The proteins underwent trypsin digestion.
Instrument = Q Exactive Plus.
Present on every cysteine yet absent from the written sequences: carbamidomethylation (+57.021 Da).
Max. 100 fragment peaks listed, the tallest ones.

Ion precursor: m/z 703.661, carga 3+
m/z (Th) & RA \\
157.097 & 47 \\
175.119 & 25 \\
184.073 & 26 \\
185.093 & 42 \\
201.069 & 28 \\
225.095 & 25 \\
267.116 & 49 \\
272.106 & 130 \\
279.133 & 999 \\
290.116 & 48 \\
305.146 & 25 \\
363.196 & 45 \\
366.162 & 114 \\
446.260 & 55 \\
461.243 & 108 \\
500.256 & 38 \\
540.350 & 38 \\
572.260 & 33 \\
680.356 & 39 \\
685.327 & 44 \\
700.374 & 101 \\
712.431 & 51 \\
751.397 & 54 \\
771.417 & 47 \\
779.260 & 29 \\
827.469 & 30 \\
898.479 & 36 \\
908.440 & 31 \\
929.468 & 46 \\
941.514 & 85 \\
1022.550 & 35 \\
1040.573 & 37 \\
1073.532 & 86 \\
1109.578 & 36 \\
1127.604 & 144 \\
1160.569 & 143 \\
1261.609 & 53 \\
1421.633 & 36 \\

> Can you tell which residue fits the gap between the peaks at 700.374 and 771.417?
Measured gap 71.043 versus residue mass 71.037: a match to alanine (A).

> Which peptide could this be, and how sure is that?
MSAVEGICTSGSSAASLHTSR
Assignment confidence: secure, 99%

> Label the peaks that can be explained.
175.119 [y1], 363.196 [y3], 500.256 [y4], 700.374 [y6], 771.417 [y7], 929.468 [y9], 1073.532 [y11], 1160.569 [y12], 1261.609 [y13], 1421.633 [y14], 290.116 [b3], 201.069 [b2-H2O], 272.106 [b3-H2O]

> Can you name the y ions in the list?
y1, y3, y4, y6, y7, y9, y11, y12, y13 and y14.